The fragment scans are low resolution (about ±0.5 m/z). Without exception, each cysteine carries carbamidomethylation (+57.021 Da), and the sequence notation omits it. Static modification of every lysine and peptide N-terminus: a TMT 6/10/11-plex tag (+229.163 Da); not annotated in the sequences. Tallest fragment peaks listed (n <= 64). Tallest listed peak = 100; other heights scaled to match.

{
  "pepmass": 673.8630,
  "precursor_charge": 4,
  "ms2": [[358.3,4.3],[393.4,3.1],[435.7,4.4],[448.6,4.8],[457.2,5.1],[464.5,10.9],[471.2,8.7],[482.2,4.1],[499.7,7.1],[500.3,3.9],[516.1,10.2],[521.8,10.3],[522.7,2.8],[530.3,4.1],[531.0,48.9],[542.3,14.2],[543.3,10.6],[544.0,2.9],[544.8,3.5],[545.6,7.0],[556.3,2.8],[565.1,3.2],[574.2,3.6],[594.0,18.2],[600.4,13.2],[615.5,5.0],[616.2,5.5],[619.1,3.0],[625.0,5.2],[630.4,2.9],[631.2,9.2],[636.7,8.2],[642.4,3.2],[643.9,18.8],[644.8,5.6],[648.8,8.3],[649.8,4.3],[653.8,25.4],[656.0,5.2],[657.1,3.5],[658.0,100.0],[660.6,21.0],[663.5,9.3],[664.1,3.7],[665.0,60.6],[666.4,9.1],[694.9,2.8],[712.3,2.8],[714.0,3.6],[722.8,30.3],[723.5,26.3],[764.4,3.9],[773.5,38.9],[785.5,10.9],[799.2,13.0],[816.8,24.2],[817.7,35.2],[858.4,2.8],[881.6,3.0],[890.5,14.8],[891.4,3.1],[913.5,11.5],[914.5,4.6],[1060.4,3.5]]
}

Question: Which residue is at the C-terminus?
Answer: Lysine, symbol K.

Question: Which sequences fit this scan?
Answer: QLAQDQM(+15.99)STTGSNSAGHKK 99%

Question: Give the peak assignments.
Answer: 464.5 y4(2+), 600.4 y7(2+), 643.9 y8(2+), 722.8 y10(2+), 773.5 y11(2+), 516.1 y11(3+), 816.8 y12(2+), 890.5 y13(2+), 594.0 y13(3+), 471.2 b2, 542.3 b3, 785.5 b5, 913.5 b6, 1060.4 b7, 531.0 b7(2+), 625.0 b9(2+), 663.5 y9-H2O(2+), 666.4 b10-H2O(2+), 914.5 b6+i

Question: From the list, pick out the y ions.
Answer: y4, y7, y8, y10, y11, y12 and y13.

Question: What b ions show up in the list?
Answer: b2, b3, b5, b6, b7 and b9.